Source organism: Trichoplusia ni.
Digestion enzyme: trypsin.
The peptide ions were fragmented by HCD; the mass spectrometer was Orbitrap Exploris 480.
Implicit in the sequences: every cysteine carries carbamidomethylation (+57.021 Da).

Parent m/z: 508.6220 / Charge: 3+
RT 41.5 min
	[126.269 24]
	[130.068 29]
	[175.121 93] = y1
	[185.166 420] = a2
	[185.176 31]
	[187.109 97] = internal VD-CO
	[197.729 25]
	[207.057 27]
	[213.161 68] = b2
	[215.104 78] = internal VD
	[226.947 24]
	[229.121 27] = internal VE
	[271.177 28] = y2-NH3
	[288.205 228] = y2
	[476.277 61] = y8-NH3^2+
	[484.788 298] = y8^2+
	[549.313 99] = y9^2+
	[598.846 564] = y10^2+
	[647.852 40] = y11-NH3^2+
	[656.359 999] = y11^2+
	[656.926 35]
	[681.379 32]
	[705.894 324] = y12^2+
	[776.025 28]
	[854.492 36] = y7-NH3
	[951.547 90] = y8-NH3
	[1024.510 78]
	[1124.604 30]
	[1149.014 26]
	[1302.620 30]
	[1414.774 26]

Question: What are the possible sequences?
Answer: IVDVEPNLRAELR 0.99